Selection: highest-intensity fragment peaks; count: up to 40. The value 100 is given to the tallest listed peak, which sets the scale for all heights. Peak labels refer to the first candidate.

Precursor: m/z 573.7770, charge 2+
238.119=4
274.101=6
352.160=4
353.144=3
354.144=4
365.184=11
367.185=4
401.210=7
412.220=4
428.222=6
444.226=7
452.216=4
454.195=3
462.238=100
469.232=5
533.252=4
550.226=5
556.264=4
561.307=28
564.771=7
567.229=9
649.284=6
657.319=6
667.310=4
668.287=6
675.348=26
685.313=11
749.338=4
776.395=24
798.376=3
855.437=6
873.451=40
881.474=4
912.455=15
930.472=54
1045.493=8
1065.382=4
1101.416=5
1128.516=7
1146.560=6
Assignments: 365.184 y3 +SMK, 462.238 y4 +P, 561.307 y5 +V, 675.348 y6 +N, 776.395 y7 +T, 873.451 y8 +P, 930.472 y9 +G, 1045.493 y10 +D, 274.101 b3 +TDG, 685.313 b7, 444.226 y4-H2O, 855.437 y8-H2O, 428.222 y8-H2O^2+, 912.455 y9-H2O, 353.144 b4-H2O, 454.195 b5-H2O, 667.310 b7-H2O, 668.287 b7-NH3, 657.319 a7, 564.771 parent-H2O^2+, 412.220 internal-PTNV
Call: TDGPTNVPSMK [confident]
PTMs: none
Formula: C47H79N13O18S
Monoisotopic mass: 1145.5387 Da
Precursor error: +0.7 ppm
Matched intensity: 80%
Cleavages seen: 8 of 10
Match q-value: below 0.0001
Residues whose order the peaks leave open: S9-K11

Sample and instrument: The sample comes from Caulobacter vibrioides NA1000. Sample conditions: strain: NA1000; material: whole cells. Peptides were produced with trypsin as the protease. Spectrometer: timsTOF Pro.